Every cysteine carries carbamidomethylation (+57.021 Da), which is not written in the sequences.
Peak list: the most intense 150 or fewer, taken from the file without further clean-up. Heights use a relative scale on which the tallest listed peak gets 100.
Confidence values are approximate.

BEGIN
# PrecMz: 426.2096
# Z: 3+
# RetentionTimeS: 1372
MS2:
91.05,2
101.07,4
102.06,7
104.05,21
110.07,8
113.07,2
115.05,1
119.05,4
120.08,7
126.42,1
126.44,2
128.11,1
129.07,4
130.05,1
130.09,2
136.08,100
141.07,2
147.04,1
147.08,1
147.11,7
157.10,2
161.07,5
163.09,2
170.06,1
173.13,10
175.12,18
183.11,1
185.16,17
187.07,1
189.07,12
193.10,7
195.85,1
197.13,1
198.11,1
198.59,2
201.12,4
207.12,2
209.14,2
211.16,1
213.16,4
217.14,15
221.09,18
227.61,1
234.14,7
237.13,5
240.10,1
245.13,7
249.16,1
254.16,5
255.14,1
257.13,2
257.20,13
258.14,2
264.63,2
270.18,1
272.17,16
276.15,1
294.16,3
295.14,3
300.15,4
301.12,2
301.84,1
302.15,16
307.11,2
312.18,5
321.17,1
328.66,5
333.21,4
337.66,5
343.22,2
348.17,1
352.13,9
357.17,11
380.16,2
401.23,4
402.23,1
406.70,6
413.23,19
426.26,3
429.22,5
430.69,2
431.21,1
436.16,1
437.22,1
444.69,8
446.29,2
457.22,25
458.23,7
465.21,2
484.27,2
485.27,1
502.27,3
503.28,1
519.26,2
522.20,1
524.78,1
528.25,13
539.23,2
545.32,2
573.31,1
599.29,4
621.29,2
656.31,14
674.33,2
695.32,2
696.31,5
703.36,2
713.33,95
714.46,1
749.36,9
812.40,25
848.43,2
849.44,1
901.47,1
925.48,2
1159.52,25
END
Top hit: YGMLVGGADTHR
Confidence: 0.99
Modified residues: none; Calculated monoisotopic mass: 1275.6030 Da; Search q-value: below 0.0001; Protein: Nicotinate-nucleotide pyrophosphorylase [carboxylating] (SMACR_12623, A0A8S8ZML3); Location: 137-148; Observed mass: 1275.607 Da; Order not fixed by the main ion series: Y1-G2
Peaks accounted for:
- 136.08: immonium Y
- 713.33: y7
- 812.40: y8
- 104.05: immonium M
- 413.23: y3
- 175.12: y1
- 221.09: b2
- 185.16: int. LV-CO
- 302.15: int. GML
- 217.14: int. ML-CO
- 656.31: y6
- 528.25: y4
- 189.07: int. GM
- 357.17: y7²⁺
- 749.36: b8
- 352.13: b3
- 110.07: immonium H
- 193.10: a2
- 245.13: int. ML
- 406.70: y8²⁺
- 328.66: y6²⁺
- 312.18: y2
- 696.31: y7-NH3
- 161.07: int. GM-CO
- 599.29: y5
- 101.07: int. GA-CO
- 213.16: int. LV
- 129.07: int. GA
- 300.15: y5²⁺
- 207.12: y3²⁺
- 264.63: y4²⁺
- 465.21: b4
- 925.48: y9
- 157.10: int. VG
- 695.32: y7-H2O
- 301.12: int. GGAD
- 187.07: int. AD
- 437.22: a4
- 348.17: y7-H2O²⁺
- 198.11: y3-H2O²⁺
- 115.05: int. GG
- 270.18: int. LVG
Further peaks fit a co-eluting peptide: RPFTAEQIVSK [z=3] - y1 147.11, y2 234.14, b2 254.16, y3 333.21, b3 401.23, b4 502.27, b5 573.31

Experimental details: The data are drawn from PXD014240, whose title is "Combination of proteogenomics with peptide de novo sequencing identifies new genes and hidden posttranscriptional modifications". The biological material was derived from Sordaria macrospora. Sample details: strain: R19027 (wild type); genotype: wild type; genome: PRJNA391581; material: mycelium; time: 7 days; medium: BMM liquid medium; method: trypsin digestion, pH 8. The sample was digested using trypsin.